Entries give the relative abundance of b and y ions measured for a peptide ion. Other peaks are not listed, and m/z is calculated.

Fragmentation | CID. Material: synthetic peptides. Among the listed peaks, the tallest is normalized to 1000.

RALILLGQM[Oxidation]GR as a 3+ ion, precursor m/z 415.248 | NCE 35
- 171.118, 6 b3 2+
- 175.119, 16 y1
- 190.092, 6 y3 2+
- 227.660, 23 b4 2+
- 228.146, 7 b2
- 232.140, 110 y2
- 254.121, 53 y4 2+
- 282.632, 378 y5 2+
- 284.202, 137 b5 2+
- 339.174, 489 y6 2+
- 340.745, 708 b6 2+
- 341.230, 708 b3
- 369.255, 479 b7 2+
- 379.176, 133 y3
- 395.716, 61 y7 2+
- 433.285, 46 b8 2+
- 452.258, 9 y8 2+
- 454.314, 248 b4
- 507.234, 585 y4
- 535.313, 26 b10 2+
- 544.318, 8 y10 2+
- 564.256, 995 y5
- 567.398, 1000 b5
- 677.340, 158 y6
- 680.482, 223 b6
- 737.503, 28 b7
- 790.424, 4 y7
- 865.562, 3 b8

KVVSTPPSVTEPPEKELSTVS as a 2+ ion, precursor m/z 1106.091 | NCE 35
- 327.239, 6 b3
- 393.198, 2 y4
- 414.271, 11 b4
- 506.282, 5 y5
- 515.319, 127 b5
- 563.311, 12 b11 2+
- 608.309, 4 y11 2+
- 612.372, 29 b6
- 635.325, 3 y6
- 660.364, 2 b13 2+
- 708.367, 8 y13 2+
- 709.424, 8 b7
- 763.420, 54 y7
- 796.456, 28 b8
- 800.409, 3 y15 2+
- 848.936, 82 y16 2+
- 853.454, 43 b16 2+
- 892.462, 33 y8
- 895.525, 133 b9
- 899.459, 16 y17 2+
- 909.996, 174 b17 2+
- 942.975, 6 y18 2+
- 953.512, 102 b18 2+
- 989.515, 27 y9
- 992.510, 21 y19 2+
- 996.572, 74 b10
- 1004.036, 126 b19 2+
- 1053.570, 1000 b20 2+
- 1086.568, 542 y10
- 1125.615, 530 b11
- 1215.610, 25 y11
- 1222.668, 19 b12
- 1316.658, 64 y12
- 1319.721, 6 b13
- 1415.726, 17 y13
- 1448.763, 61 b14
- 1502.758, 20 y14
- 1576.858, 33 b15
- 1599.811, 34 y15
- 1696.864, 392 y16
- 1705.901, 15 b16
- 1797.912, 30 y17
- 1818.985, 6 b17
- 1884.944, 33 y18
- 1906.017, 2 b18
- 1984.012, 8 y19

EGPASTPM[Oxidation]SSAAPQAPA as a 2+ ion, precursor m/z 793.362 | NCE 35
- 258.145, 40 y3
- 284.124, 1 b3
- 355.161, 10 b4
- 386.203, 8 y4
- 442.193, 37 b5
- 483.256, 684 y5
- 543.241, 72 b6
- 554.293, 272 y6
- 625.330, 75 y7
- 640.294, 10 b7
- 712.362, 20 y8
- 787.329, 2 b8
- 874.361, 13 b9
- 961.393, 96 b10
- 1032.430, 288 b11
- 1043.483, 187 y11
- 1103.467, 1000 b12
- 1144.530, 87 y12
- 1200.520, 8 b13
- 1231.562, 44 y13
- 1302.599, 2 y14
- 1328.579, 95 b14
- 1399.616, 527 b15
- 1399.652, 527 y15

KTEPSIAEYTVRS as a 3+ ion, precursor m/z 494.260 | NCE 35
- 180.100, 2 b3 2+
- 181.113, 2 y3 2+
- 230.150, 12 b2
- 262.151, 68 y2
- 272.142, 6 b5 2+
- 313.169, 112 y5 2+
- 328.684, 26 b6 2+
- 359.193, 82 b3
- 361.219, 178 y3
- 364.203, 181 b7 2+
- 377.690, 43 y6 2+
- 413.209, 69 y7 2+
- 428.724, 328 b8 2+
- 456.245, 18 b4
- 462.267, 245 y4
- 469.751, 29 y8 2+
- 510.256, 178 b9 2+
- 513.267, 3 y9 2+
- 543.277, 43 b5
- 560.780, 221 b10 2+
- 610.314, 78 b11 2+
- 625.330, 240 y5
- 626.314, 95 y11 2+
- 656.361, 244 b6
- 676.838, 55 y12 2+
- 688.364, 1000 b12 2+
- 727.398, 112 b7
- 754.373, 120 y6
- 825.410, 18 y7
- 856.441, 113 b8
- 1019.504, 12 b9
- 1025.526, 1 y9
- 1120.552, 1 b10

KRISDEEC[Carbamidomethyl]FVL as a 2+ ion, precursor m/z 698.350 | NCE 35
- 231.170, 12 y2
- 285.203, 21 b2
- 365.198, 1 b6 2+
- 378.239, 3 y3
- 398.287, 7 b3
- 429.719, 6 b7 2+
- 485.319, 8 b4
- 509.735, 37 b8 2+
- 538.269, 20 y4
- 583.269, 195 b9 2+
- 600.346, 77 b5
- 632.803, 1000 b10 2+
- 634.303, 16 y10 2+
- 667.312, 14 y5
- 729.389, 40 b6
- 796.355, 7 y6
- 858.432, 62 b7
- 911.382, 2 y7
- 998.414, 1 y8
- 1018.462, 17 b8
- 1111.498, 2 y9
- 1165.531, 33 b9
- 1264.599, 5 b10
- 1267.599, 9 y10

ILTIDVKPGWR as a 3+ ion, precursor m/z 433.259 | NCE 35
- 175.119, 5 y1
- 181.103, 1 y2 2+
- 227.175, 177 b2
- 258.140, 23 y4 2+
- 322.187, 7 y5 2+
- 328.223, 26 b3
- 361.198, 2 y2
- 371.722, 358 y6 2+
- 392.252, 7 b7 2+
- 418.220, 6 y3
- 429.235, 10 y7 2+
- 440.779, 1 b8 2+
- 441.307, 2 b4
- 469.289, 1 b9 2+
- 485.777, 82 y8 2+
- 515.273, 74 y4
- 536.301, 1000 y9 2+
- 556.334, 70 b5
- 562.329, 1 b10 2+
- 592.843, 186 y10 2+
- 643.367, 3 y5
- 655.403, 3 b6
- 742.436, 2 y6
- 783.497, 2 b7
- 857.463, 2 y7

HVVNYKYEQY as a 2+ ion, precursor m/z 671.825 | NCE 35
- 237.135, 369 b2
- 307.158, 1 b5 2+
- 310.140, 52 y2
- 336.203, 67 b3
- 371.206, 2 b6 2+
- 439.182, 17 y3
- 447.206, 1 y6 2+
- 450.246, 60 b4
- 452.737, 13 b7 2+
- 504.227, 4 y7 2+
- 517.259, 28 b8 2+
- 553.761, 2 y8 2+
- 581.288, 231 b9 2+
- 602.246, 40 y4
- 603.295, 12 y9 2+
- 613.309, 251 b5
- 730.341, 94 y5
- 741.404, 100 b6
- 893.404, 97 y6
- 904.468, 55 b7
- 1007.447, 248 y7
- 1033.510, 202 b8
- 1106.515, 1000 y8
- 1161.569, 14 b9
- 1205.584, 118 y9

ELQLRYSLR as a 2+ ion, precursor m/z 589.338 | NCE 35
- 175.119, 79 y1
- 243.134, 13 b2
- 288.203, 30 y2
- 347.703, 11 y5 2+
- 371.193, 32 b3
- 375.235, 94 y3
- 402.224, 1 b6 2+
- 404.245, 22 y6 2+
- 445.740, 4 b7 2+
- 468.275, 37 y7 2+
- 484.277, 11 b4
- 502.282, 8 b8 2+
- 524.817, 1000 y8 2+
- 538.298, 297 y4
- 640.378, 78 b5
- 694.399, 13 y5
- 803.441, 27 b6
- 807.484, 14 y6
- 890.473, 62 b7
- 935.542, 8 y7
- 1003.557, 269 b8
- 1048.626, 1 y8

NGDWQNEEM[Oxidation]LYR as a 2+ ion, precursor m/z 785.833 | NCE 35
- 287.099, 88 b3
- 338.182, 357 y2
- 451.266, 291 y3
- 473.178, 271 b4
- 549.748, 50 y8 2+
- 598.302, 300 y4
- 601.237, 172 b5
- 642.788, 337 y9 2+
- 700.301, 110 y10 2+
- 715.279, 85 b6
- 727.344, 491 y5
- 728.812, 244 y11 2+
- 844.322, 125 b7
- 856.387, 325 y6
- 970.430, 1000 y7
- 973.365, 86 b8
- 1098.488, 464 y8
- 1120.400, 108 b9
- 1233.484, 160 b10
- 1284.568, 262 y9
- 1396.547, 168 b11
- 1399.595, 19 y10
- 1456.616, 1 y11

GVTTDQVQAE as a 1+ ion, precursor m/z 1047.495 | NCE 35
- 347.156, 5 y3
- 359.193, 3 b4
- 446.225, 36 y4
- 474.219, 26 b5
- 574.283, 68 y5
- 602.278, 92 b6
- 689.310, 31 y6
- 701.346, 609 b7
- 790.358, 53 y7
- 829.405, 469 b8
- 891.405, 182 y8
- 900.442, 1000 b9
- 990.474, 2 y9

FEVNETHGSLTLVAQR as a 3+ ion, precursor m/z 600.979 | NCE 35
- 175.119, 5 y1
- 237.145, 2 y4 2+
- 277.118, 174 b2
- 293.687, 8 y5 2+
- 303.178, 35 y2
- 344.211, 42 y6 2+
- 374.215, 216 y3
- 376.187, 51 b3
- 400.753, 10 y7 2+
- 429.193, 11 b7 2+
- 444.269, 4 y8 2+
- 457.704, 12 b8 2+
- 472.780, 17 y9 2+
- 473.283, 320 y4
- 490.230, 12 b4
- 501.220, 45 b9 2+
- 541.309, 26 y10 2+
- 557.762, 70 b10 2+
- 586.367, 223 y5
- 591.833, 126 y11 2+
- 608.286, 30 b11 2+
- 619.272, 17 b5
- 656.354, 203 y12 2+
- 664.828, 159 b12 2+
- 687.415, 127 y6
- 713.376, 236 y13 2+
- 714.362, 198 b13 2+
- 720.320, 4 b6
- 749.880, 36 b14 2+
- 762.910, 1000 y14 2+
- 800.499, 27 y7
- 813.910, 30 b15 2+
- 827.431, 79 y15 2+
- 857.379, 10 b7
- 887.531, 9 y8
- 914.400, 4 b8
- 944.552, 13 y9
- 1001.432, 13 b9
- 1081.611, 4 y10
- 1114.516, 22 b10
- 1182.659, 4 y11
- 1215.564, 10 b11
- 1328.648, 5 b12

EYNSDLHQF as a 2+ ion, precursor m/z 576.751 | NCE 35
- 166.086, 23 y1
- 293.113, 76 b2
- 294.145, 72 y2
- 330.161, 12 y5 2+
- 373.677, 6 y6 2+
- 407.156, 21 b3
- 430.183, 72 b7 2+
- 431.204, 1000 y3
- 494.188, 124 b4
- 494.212, 124 b8 2+
- 512.230, 48 y8 2+
- 544.288, 511 y4
- 609.215, 64 b5
- 659.315, 689 y5
- 722.299, 35 b6
- 746.347, 390 y6
- 859.358, 59 b7
- 860.390, 292 y7
- 987.417, 25 b8

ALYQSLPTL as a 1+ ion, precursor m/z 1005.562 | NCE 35
- 330.202, 28 y3
- 348.192, 10 b3
- 443.286, 21 y4
- 476.250, 33 b4
- 530.318, 312 y5
- 563.282, 49 b5
- 658.377, 479 y6
- 676.366, 1000 b6
- 773.419, 18 b7
- 821.440, 45 y7
- 874.467, 52 b8
- 934.524, 1 y8